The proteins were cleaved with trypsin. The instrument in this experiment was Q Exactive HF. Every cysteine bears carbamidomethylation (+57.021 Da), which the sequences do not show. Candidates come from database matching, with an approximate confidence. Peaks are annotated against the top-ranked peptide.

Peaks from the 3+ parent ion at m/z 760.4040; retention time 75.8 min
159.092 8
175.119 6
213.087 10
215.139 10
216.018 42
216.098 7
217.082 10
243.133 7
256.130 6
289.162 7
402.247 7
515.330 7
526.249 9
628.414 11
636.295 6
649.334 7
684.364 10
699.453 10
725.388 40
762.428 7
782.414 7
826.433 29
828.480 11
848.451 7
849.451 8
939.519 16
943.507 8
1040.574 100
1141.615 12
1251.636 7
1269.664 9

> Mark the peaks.
m/z 175.119: y1
m/z 289.162: y2
m/z 402.247: y3
m/z 515.330: y4
m/z 628.414: y5
m/z 699.453: y6
m/z 828.480: y7
m/z 943.507: y8
m/z 1040.574: y9
m/z 1141.615: y10
m/z 1269.664: y11
m/z 215.139: b2
m/z 684.364: b6
m/z 213.087: internal PD
m/z 256.130: internal PSA
m/z 526.249: internal PDEAL

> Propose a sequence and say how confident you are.
LTQNNLPSAAQTPDEALIINR
Reliability: high, 99%

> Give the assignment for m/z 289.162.
m/z 289.162 is assigned as y2, that is, the last 2 residues (NR), charge 1+.

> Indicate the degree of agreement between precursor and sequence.
A theoretical m/z of 760.4045 puts the error at -0.7 ppm.

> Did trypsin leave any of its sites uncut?
It has none.